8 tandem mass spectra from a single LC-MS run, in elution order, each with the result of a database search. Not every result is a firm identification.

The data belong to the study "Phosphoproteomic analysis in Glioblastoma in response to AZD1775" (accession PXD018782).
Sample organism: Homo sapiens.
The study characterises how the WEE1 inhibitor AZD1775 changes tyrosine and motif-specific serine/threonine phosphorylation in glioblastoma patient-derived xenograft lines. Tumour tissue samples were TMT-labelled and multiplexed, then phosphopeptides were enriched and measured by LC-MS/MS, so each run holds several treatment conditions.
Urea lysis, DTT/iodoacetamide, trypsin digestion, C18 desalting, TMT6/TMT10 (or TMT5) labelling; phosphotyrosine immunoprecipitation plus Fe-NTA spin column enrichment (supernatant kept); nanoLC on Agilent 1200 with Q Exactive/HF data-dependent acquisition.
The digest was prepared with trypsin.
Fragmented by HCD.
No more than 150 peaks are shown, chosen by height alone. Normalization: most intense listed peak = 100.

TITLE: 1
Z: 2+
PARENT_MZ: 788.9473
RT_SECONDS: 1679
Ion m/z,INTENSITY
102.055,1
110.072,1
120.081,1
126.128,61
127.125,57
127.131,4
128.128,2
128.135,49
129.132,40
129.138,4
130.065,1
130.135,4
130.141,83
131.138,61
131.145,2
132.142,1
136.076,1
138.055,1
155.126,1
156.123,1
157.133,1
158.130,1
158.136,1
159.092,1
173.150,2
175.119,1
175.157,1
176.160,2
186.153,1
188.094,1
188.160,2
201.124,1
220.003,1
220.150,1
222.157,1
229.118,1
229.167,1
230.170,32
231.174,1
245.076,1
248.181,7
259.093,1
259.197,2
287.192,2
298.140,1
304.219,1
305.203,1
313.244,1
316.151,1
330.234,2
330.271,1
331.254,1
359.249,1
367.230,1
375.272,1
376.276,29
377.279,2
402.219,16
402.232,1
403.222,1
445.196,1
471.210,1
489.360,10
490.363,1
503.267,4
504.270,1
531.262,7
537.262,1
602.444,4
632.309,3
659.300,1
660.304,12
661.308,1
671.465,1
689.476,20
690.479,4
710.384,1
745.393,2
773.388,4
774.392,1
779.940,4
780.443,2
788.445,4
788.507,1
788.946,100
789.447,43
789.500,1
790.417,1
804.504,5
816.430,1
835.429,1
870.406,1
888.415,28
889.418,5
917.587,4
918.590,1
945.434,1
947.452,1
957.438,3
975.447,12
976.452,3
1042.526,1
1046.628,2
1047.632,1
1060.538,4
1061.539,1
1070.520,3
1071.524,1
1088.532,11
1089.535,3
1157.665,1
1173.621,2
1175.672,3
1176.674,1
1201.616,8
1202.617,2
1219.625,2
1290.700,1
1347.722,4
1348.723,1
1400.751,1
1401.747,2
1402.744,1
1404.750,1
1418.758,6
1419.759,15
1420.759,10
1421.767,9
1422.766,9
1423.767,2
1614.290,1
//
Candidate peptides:
* (+229.16)-GDEELDSLIK(+229.16) | 99%
Marked peaks:
102.055: immonium E
126.128: reporter
127.125: reporter
127.131: reporter
128.128: reporter
128.135: reporter
129.132: reporter
129.138: reporter
130.135: reporter
130.141: reporter
131.138: reporter
131.145: reporter
132.142: reporter isotope
201.124: SL internal
229.118: LD internal
230.170: tag ion
231.174: tag ion isotope
245.076: DE internal
259.093: EE internal
259.197: a1
287.192: b1
298.140: LDS-18 internal
316.151: LDS internal
359.249: y1-17
376.276: y1
377.279: y1 isotope
402.219: b2
403.222: b2 isotope
445.196: ELDS internal
489.360: y2
490.363: y2 isotope
503.267: a3
504.270: a3 isotope
531.262: b3
602.444: y3
632.309: a4
660.304: b4
661.308: b4 isotope
671.465: y4-18
689.476: y4
690.479: y4 isotope
745.393: a5
773.388: b5
774.392: b5 isotope
779.940: prec-18^2+
780.443: prec-18^2+ isotope
788.946: prec^2+
789.447: prec^2+ isotope
804.504: y5
870.406: b6-18
888.415: b6
889.418: b6 isotope
917.587: y6
918.590: y6 isotope
947.452: a7
957.438: b7-18
975.447: b7
976.452: b7 isotope
1046.628: y7
1047.632: y7 isotope
1060.538: a8
1061.539: a8 isotope
1070.520: b8-18
1071.524: b8-18 isotope
1088.532: b8
1089.535: b8 isotope
1157.665: y8-18
1173.621: a9
1175.672: y8
1176.674: y8 isotope
1201.616: b9
1202.617: b9 isotope
1290.700: y9

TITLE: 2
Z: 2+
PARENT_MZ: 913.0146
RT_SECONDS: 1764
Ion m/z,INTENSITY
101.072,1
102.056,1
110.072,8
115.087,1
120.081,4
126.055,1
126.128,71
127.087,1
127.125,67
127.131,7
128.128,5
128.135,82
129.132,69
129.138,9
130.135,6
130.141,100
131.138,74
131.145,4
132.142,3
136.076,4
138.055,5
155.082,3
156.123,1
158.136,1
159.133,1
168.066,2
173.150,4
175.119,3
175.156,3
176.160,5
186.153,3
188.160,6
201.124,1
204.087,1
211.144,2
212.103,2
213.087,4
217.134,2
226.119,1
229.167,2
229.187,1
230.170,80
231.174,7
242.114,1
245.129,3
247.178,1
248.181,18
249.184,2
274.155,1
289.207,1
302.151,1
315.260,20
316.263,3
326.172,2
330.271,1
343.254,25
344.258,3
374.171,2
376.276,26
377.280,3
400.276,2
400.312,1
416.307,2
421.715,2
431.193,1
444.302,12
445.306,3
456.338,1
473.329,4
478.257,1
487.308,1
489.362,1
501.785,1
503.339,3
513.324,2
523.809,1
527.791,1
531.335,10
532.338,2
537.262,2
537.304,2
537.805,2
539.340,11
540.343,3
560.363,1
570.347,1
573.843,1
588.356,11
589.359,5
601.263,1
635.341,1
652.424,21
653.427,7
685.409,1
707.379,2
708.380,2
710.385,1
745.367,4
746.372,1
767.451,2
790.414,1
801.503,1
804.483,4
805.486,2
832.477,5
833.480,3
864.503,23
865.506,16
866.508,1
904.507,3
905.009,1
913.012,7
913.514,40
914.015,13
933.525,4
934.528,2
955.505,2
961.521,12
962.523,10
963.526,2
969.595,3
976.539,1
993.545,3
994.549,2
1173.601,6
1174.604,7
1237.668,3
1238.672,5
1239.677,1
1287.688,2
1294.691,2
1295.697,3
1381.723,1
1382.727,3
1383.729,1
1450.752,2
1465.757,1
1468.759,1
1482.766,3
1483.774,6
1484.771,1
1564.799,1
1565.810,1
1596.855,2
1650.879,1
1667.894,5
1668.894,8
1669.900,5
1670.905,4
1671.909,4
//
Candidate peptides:
* (+229.16)-ITSGPFEPDLYK(+229.16) | 99%
Marked peaks:
102.056: immonium E
120.081: immonium F
126.128: reporter
127.087: GP-28 internal
127.125: reporter
127.131: reporter
128.128: reporter
128.135: reporter
129.132: reporter
129.138: reporter
130.135: reporter
130.141: reporter
131.138: reporter
131.145: reporter
132.142: reporter isotope
136.076: immonium Y
155.082: GP internal
213.087: PD internal
217.134: PF-28 internal
230.170: tag ion
231.174: tag ion isotope
242.114: SGP internal
245.129: PF internal
302.151: GPF internal
315.260: a1
316.263: a1 isotope
326.172: PDL internal
343.254: b1
344.258: b1 isotope
374.171: PFE internal
376.276: y1
377.280: y1 isotope
416.307: a2
431.193: GPFE internal
444.302: b2
445.306: b2 isotope
503.339: a3
513.324: b3-18
531.335: b3
532.338: b3 isotope
539.340: y2
540.343: y2 isotope
560.363: a4
570.347: b4-18
588.356: b4
589.359: b4 isotope
652.424: y3
653.427: y3 isotope
685.409: b5
767.451: y4
804.483: a6
805.486: a6 isotope
832.477: b6
833.480: b6 isotope
864.503: y5
865.506: y5 isotope
866.508: y5 2nd isotope
904.507: prec-17^2+
905.009: prec-17^2+ isotope
913.012: prec^2+
933.525: a7
934.528: a7 isotope
961.521: b7
962.523: b7 isotope
963.526: b7 2nd isotope
993.545: y6
994.549: y6 isotope
1173.601: b9
1174.604: b9 isotope
1237.668: y8
1294.691: y9
1295.697: y9 isotope
1381.723: y10
1482.766: y11

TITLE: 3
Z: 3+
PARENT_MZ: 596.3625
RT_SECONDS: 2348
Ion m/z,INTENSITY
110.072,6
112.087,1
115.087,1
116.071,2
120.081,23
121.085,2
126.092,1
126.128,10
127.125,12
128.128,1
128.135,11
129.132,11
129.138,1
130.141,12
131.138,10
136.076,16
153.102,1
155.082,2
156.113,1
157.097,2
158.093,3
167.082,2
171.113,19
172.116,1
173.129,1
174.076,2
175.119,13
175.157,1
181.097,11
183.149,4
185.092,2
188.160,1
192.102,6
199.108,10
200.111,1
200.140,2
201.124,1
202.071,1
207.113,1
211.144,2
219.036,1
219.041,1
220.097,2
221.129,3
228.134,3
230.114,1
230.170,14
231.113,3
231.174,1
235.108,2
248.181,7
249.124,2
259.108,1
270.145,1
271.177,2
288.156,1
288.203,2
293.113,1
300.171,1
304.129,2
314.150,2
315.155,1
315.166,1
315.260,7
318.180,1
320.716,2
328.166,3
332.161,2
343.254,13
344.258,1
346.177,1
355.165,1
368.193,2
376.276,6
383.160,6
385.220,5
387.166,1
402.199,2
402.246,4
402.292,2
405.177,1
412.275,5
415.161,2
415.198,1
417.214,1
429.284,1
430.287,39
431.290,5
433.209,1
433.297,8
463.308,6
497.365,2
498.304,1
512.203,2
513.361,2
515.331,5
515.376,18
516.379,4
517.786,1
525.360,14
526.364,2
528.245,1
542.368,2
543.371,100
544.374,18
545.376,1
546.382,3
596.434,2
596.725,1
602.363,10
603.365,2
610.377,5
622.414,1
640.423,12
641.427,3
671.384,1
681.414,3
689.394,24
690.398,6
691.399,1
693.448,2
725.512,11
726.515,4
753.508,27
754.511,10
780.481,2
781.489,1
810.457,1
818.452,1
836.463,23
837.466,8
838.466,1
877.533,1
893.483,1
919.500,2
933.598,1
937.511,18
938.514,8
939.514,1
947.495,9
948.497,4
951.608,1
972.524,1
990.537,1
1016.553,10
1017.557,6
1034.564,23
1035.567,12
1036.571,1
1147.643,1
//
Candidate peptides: none found

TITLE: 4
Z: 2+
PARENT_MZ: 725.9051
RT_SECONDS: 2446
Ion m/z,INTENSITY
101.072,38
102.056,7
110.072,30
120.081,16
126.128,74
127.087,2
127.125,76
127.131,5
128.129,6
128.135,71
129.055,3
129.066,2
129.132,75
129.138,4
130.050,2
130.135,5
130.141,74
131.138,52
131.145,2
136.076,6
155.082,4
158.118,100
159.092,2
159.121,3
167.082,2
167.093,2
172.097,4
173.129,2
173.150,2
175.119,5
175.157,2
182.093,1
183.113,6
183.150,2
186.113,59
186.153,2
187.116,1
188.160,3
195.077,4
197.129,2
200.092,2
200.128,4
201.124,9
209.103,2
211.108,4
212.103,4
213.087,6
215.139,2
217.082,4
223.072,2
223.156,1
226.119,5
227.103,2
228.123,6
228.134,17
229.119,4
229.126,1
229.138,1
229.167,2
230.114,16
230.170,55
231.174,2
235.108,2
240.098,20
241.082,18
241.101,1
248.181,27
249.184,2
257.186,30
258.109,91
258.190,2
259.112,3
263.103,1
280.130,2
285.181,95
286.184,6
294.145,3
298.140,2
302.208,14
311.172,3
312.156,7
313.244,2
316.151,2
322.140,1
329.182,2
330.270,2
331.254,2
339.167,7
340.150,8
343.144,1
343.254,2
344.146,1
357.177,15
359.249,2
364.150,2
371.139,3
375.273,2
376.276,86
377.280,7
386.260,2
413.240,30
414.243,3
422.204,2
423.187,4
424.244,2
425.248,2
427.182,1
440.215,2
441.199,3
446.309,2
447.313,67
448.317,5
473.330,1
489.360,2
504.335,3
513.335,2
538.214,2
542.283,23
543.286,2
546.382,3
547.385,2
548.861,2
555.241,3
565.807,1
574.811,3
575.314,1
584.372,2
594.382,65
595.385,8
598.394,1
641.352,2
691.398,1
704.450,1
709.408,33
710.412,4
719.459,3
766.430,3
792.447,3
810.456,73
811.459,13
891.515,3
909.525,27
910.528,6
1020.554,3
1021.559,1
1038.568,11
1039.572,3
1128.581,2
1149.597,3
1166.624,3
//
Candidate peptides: no peptide assigned

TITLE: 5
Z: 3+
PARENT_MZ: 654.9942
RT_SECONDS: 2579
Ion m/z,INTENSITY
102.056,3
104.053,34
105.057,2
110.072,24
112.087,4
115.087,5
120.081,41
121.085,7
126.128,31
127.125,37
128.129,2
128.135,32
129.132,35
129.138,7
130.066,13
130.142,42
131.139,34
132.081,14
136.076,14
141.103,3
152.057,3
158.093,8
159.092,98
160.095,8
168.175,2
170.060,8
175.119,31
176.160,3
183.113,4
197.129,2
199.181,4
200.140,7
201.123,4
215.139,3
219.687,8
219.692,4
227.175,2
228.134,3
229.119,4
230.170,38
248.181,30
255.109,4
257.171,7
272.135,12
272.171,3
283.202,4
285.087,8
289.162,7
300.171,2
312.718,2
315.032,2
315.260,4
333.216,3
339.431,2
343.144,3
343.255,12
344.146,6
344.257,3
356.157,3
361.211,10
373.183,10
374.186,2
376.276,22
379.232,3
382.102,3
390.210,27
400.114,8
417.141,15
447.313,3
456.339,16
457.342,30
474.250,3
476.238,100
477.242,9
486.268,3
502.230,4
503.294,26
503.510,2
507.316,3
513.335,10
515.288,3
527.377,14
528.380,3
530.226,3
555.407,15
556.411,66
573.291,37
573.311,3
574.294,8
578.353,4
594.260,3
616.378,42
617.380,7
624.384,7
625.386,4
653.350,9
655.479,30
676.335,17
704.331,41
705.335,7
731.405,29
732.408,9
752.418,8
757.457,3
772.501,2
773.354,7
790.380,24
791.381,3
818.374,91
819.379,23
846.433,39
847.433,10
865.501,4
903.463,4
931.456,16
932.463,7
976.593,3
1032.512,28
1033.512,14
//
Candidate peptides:
* (+229.16)-MDPMNIWDDIITNR | 99%
Marked peaks:
104.053: immonium M
105.057: immonium M isotope
112.087: immonium R-17
126.128: reporter
127.125: reporter
128.129: reporter
128.135: reporter
129.132: reporter
129.138: reporter
130.142: reporter
131.139: reporter
158.093: y1-17
159.092: immonium W
160.095: immonium W isotope
175.119: y1
197.129: IT-18 internal
199.181: II-28 internal
200.140: NI-28 internal
201.123: DI-28 internal
215.139: IT internal
227.175: II internal
228.134: NI internal
229.119: DI internal
230.170: tag ion
272.135: y2-17
289.162: y2
300.171: IW internal
333.216: a1
343.144: PMN internal
344.146: DDI internal
361.211: b1
373.183: y3-17
374.186: y3-17 isotope
390.210: y3
417.141: WDD internal
476.238: b2
477.242: b2 isotope
486.268: y4-17
503.294: y4
530.226: IWDD internal
573.291: b3
574.294: b3 isotope
616.378: y5
617.380: y5 isotope
676.335: a4
704.331: b4
705.335: b4 isotope
731.405: y6
732.408: y6 isotope
790.380: a5
791.381: a5 isotope
818.374: b5
819.379: b5 isotope
846.433: y7
847.433: y7 isotope
903.463: a6
931.456: b6
932.463: b6 isotope
1032.512: y8
1033.512: y8 isotope
Apparently also in the isolation window: (+229.16)-FFEVILIDPFHK(+229.16), charge 3, m/z 655.05; its peaks: y1 376.276, y2 513.335, b3 653.350, b4 752.418, y4 757.457, b5 865.501

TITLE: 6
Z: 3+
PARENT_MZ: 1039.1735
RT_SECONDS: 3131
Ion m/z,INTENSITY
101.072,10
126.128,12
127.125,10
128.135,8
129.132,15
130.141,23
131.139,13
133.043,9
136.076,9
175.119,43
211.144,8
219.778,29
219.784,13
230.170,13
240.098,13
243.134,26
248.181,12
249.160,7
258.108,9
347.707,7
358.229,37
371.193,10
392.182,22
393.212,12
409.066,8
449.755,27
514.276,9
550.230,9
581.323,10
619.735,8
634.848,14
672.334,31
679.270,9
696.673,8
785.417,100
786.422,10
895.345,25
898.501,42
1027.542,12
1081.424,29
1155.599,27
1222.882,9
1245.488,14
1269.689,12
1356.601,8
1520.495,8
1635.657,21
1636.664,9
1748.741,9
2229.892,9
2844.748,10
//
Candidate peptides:
* (+229.16)-QPGC(+57.02)LLEQLVLYDIYWSEEMEDR | 99%
Marked peaks:
101.072: immonium Q
126.128: reporter
127.125: reporter
128.135: reporter
129.132: reporter
130.141: reporter
131.139: reporter
133.043: immonium C(cam)
136.076: immonium Y
175.119: y1
230.170: tag ion
240.098: EQ-18 internal
243.134: LE internal
258.108: EQ internal
358.229: b1
371.193: LEQ internal
392.182: LYD internal
550.230: y4
672.334: b4
679.270: y5
785.417: b5
786.422: b5 isotope
895.345: y7
898.501: b6
1027.542: b7
1081.424: y8
1155.599: b8
1635.657: y12
1636.664: y12 isotope
1748.741: y13

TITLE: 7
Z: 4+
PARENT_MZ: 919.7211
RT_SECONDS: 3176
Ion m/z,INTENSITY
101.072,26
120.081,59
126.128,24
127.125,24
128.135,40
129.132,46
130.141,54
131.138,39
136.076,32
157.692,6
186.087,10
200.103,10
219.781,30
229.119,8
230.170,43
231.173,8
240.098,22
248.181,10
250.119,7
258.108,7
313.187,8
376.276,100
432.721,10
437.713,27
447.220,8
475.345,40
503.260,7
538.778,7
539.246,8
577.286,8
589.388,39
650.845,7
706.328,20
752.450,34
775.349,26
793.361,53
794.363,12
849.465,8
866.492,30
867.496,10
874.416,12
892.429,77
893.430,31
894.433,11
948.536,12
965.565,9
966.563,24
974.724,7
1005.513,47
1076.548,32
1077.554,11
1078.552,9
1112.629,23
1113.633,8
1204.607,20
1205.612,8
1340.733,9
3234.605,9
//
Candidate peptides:
* (+229.16)-SEMESVLAQLDNYGQQELADLFVNYNVK(+229.16) | 99%
Marked peaks:
101.072: immonium Q
120.081: immonium F
126.128: reporter
127.125: reporter
128.135: reporter
129.132: reporter
130.141: reporter
131.138: reporter
136.076: immonium Y
186.087: GQ internal
200.103: AQ internal
229.119: LD internal
230.170: tag ion
231.173: tag ion isotope
240.098: QE-18 internal
258.108: QE internal
313.187: LAQ internal
376.276: y1
475.345: y2
577.286: b3
589.388: y3
706.328: b4
752.450: y4
775.349: b5-18
793.361: b5
794.363: b5 isotope
849.465: y5-17
866.492: y5
867.496: y5 isotope
874.416: b6-18
892.429: b6
893.430: b6 isotope
894.433: b6 2nd isotope
948.536: y6-17
965.565: y6
1005.513: b7
1076.548: b8
1077.554: b8 isotope
1078.552: b8 2nd isotope
1112.629: y7
1113.633: y7 isotope
1204.607: b9
1205.612: b9 isotope
1340.733: y9

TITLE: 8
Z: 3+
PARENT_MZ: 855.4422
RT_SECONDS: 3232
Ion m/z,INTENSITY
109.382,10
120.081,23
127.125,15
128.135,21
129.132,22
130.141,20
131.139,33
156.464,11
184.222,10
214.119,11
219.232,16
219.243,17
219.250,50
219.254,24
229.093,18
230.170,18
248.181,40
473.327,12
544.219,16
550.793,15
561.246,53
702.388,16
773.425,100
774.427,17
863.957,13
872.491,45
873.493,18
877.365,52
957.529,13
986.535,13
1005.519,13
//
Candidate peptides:
* (+229.16)-TLEEAVNNIITFLGMQPC(+57.02)ER | 90%
Marked peaks:
120.081: immonium F
127.125: reporter
128.135: reporter
129.132: reporter
130.141: reporter
131.139: reporter
214.119: VN internal
229.093: NN internal
230.170: tag ion
544.219: y4-17
561.246: y4
702.388: b4
773.425: b5
774.427: b5 isotope
872.491: b6
873.493: b6 isotope
877.365: y7
986.535: b7